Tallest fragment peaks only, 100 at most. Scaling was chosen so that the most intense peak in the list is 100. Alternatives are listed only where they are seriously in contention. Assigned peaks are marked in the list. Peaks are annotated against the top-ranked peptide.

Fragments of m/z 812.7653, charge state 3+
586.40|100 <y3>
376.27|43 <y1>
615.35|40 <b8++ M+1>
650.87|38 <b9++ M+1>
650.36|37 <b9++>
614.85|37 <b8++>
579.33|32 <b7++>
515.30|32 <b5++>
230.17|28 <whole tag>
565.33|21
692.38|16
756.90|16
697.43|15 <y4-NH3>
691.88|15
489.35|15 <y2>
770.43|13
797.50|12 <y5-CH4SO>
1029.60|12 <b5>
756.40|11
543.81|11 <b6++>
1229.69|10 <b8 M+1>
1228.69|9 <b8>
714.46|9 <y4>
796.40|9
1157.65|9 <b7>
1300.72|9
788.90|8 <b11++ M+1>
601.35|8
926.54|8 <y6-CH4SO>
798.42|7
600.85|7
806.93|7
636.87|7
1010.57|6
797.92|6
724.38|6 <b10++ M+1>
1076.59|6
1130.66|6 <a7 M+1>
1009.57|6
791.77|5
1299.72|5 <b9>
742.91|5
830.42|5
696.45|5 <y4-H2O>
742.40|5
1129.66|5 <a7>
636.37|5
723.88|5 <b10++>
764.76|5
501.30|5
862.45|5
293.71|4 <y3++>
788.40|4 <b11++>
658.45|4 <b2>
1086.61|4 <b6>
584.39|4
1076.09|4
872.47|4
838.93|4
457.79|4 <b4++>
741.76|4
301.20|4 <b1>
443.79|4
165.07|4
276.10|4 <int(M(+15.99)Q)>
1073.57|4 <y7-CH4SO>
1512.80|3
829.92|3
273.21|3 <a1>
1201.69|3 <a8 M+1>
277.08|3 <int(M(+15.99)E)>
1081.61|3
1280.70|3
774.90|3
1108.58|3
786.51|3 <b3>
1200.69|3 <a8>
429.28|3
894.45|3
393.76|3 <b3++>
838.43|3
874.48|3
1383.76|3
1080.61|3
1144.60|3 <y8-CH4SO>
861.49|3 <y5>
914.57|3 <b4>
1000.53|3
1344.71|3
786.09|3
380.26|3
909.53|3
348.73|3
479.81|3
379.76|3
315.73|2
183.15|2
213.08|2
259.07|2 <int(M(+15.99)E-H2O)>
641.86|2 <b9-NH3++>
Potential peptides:
1. (+229.16)-AK(+229.16)QQDGAAAM(+15.99)EM(+15.99)QPLK(+229.16): 0.99
Molecular formula: C95[13C]12H181N24[15N]3O32S2
Calculated monoisotopic mass: 2435.3121 Da
Error: -15.6 ppm
Bond coverage: 15 of 15
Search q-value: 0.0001
From protein: Plasma membrane calcium-transporting ATPase 2 (Atp2b2, Q9R0K7)
Location: 303-318
Order not fixed by the main ion series: none

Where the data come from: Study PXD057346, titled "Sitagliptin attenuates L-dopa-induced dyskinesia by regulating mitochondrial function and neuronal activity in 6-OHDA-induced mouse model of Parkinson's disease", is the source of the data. The biological material was derived from Mus musculus. Sample details: run type: fraction series; material: striatum; mixed conditions: vehicle + L-dopa and sitagliptin + L-dopa; fraction: fraction 01. Digestion was done with trypsin. MS2 spectra: HCD, acquired on Orbitrap Exploris 240.